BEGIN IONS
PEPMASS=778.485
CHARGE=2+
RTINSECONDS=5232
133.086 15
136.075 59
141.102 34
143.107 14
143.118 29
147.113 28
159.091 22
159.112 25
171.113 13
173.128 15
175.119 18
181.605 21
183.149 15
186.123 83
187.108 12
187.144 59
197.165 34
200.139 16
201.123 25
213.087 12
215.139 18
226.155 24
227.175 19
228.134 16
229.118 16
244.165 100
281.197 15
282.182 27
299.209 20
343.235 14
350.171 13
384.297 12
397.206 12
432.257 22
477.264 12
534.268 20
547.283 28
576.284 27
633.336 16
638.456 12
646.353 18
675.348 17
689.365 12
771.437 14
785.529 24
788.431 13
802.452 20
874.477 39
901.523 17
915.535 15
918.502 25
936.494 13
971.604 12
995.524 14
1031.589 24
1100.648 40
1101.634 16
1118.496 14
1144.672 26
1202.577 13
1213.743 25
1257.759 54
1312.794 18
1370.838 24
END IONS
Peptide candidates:
1) K(+57.02)LLLIFWEIVPK (fair)
2) (+57.02)-KLLLIFWEIVPK (speculative)
Protein match: Coatomer subunit beta (betaCOP, P45437); Position in protein: 74-85; Protein's organism: Drosophila melanogaster; Neutral mass: 1554.955 Da
What each peak is, taking the likeliest candidate:
147.113	y1
159.091	Imm-W
226.155	y2-H2O
244.165	y2
281.197	b2-H2O
282.182	b2-NH3
299.209	b2
343.235	y3
384.297	a3
576.284	int. IFWE
638.456	b5
771.437	y6
785.529	b6
918.502	y7
971.604	b7
1031.589	y8
1100.648	b8
1144.672	y9
1213.743	b9
1257.759	y10
1312.794	b10
1370.838	y11

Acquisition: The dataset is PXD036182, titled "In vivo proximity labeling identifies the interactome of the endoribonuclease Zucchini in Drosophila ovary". Species of origin: Drosophila melanogaster. Conditions of this sample: material: ovary; genotype: transgenic Zucchini-TurboID; treatment: bait: Zucchini-TurboID; extract: streptavidin-enriched biotinylated peptides. Cleavage enzyme: trypsin. The instrument in this experiment was Orbitrap Eclipse; ions were fragmented by HCD.